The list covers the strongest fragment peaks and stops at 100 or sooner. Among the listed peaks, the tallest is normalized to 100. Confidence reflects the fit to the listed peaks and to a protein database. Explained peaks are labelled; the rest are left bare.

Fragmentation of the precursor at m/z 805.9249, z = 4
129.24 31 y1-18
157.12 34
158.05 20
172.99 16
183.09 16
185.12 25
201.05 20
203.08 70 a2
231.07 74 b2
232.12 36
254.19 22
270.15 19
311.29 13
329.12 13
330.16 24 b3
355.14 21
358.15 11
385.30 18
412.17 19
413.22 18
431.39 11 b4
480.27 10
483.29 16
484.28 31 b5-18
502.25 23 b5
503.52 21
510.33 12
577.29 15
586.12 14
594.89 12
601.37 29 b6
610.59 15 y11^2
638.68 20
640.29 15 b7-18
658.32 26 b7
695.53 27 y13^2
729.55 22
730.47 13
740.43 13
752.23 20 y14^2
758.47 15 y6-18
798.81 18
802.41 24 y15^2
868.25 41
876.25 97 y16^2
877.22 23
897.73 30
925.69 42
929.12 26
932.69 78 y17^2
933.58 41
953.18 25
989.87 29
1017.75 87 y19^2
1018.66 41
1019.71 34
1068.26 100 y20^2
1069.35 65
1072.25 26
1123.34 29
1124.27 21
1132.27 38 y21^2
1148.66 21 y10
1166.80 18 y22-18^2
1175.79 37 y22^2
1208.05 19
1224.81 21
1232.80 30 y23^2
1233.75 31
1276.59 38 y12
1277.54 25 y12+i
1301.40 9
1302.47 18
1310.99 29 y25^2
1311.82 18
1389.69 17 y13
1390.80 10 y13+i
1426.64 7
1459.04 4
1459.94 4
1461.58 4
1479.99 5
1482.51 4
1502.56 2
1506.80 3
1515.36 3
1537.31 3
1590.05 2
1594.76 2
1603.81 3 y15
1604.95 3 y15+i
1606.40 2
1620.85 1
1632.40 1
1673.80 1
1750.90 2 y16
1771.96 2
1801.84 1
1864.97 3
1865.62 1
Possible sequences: {"MVVTAVGVNSQTGIIFTLLGAGGEEEEKKDK": "confident"}
Modified residues: none; Formula: C140H234N36O48S; Precursor error: +0.2 ppm; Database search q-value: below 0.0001; Observed mass: 3219.670 Da

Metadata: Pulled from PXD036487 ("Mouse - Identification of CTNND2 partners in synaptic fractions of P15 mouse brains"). The material is from Mus musculus. Sample conditions: strain: Swiss; material: brain synaptic membrane fraction; time: postnatal day 15. Peptides were produced with trypsin as the protease. Fragmentation: HCD; instrument: Orbitrap Fusion. Fragment masses are of low resolution, good to about 0.5 m/z.